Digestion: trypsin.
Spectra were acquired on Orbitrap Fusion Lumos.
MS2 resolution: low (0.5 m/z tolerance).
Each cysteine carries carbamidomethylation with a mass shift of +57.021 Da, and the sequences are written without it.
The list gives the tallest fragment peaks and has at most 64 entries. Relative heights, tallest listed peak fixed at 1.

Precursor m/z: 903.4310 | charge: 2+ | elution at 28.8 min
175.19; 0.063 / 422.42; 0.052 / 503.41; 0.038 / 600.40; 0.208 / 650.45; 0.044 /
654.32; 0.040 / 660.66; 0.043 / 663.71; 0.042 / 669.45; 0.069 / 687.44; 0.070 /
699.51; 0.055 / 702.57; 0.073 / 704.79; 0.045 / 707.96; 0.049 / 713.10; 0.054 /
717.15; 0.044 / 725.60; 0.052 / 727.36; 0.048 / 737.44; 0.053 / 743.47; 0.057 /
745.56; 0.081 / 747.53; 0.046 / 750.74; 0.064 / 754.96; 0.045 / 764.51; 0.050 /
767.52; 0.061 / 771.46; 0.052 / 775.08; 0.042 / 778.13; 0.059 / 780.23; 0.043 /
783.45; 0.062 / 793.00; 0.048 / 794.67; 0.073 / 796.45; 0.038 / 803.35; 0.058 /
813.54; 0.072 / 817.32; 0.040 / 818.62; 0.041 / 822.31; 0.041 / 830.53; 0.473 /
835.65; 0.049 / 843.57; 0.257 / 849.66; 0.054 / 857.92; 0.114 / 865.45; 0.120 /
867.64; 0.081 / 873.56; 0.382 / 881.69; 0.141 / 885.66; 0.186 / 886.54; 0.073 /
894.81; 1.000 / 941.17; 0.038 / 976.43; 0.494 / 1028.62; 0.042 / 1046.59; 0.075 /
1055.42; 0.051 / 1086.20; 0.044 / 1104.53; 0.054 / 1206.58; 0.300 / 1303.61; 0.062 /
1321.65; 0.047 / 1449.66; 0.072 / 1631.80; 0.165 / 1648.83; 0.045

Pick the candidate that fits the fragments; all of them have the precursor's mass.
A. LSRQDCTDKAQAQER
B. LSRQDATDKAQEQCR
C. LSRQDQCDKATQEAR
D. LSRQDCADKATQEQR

Which one? A, LSRQDCTDKAQAQER. The b and y ion matches total 16 for A, 9 for B, 10 for C and 10 for D.

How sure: near certain, 99%
Peaks accounted for: 894.81 (prec-H2O 2+), 976.43 (b8), 830.53 (y7), 1206.58 (y10), 843.57 (b7-H2O), 600.40 (b5), 1631.80 (b14), 1046.59 (y9), 813.54 (y7-NH3), 1449.66 (y12), 175.19 (y1), 803.35 (y13 2+), 743.47 (b6-NH3), 1104.53 (b9), 725.60 (y12 2+), 1321.65 (y11), 1028.62 (y9-H2O), 503.41 (y4)